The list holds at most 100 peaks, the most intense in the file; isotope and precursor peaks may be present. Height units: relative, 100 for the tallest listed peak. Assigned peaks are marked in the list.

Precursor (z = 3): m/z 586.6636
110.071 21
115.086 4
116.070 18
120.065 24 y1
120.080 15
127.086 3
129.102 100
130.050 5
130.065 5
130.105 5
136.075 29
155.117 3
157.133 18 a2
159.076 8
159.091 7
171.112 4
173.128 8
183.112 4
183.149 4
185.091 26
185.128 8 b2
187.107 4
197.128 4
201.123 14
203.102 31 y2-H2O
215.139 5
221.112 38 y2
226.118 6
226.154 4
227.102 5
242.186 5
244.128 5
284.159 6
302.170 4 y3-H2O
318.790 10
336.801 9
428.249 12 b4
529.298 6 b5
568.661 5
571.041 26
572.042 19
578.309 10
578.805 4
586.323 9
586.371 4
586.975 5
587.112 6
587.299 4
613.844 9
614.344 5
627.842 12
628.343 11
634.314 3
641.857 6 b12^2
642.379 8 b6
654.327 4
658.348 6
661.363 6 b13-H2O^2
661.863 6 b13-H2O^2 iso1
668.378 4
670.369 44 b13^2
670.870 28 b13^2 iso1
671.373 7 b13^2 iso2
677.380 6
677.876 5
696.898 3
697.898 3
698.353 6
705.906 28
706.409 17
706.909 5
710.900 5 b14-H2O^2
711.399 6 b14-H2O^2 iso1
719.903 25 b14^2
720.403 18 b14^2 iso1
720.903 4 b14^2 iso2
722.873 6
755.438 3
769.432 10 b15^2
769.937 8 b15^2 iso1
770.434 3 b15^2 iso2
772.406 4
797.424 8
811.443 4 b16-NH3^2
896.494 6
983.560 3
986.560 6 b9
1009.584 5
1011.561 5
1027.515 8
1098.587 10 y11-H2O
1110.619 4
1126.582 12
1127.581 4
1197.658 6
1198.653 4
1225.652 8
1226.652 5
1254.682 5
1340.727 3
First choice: ALKDTLTSRPAQGVVTT (prob. 99%)
Calculated monoisotopic mass: 1756.9683 Da | Mass error: +0.4 ppm | Share of listed intensity explained: 34% | Taxon: Homo sapiens | Order not fixed by the main ion series: A1-L2, K3-D4, T7-R9, P10-Q12

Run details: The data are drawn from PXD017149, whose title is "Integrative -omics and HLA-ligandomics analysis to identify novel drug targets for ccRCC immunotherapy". Species: Homo sapiens. Conditions of this sample: material: tumor tissue; clinical group: clear cell renal cell carcinoma; extract: HLA class II peptides (Tü39 and L243 immunoprecipitation). Digestion enzyme: none used. Acquisition details: instrument LTQ Orbitrap, fragmentation HCD.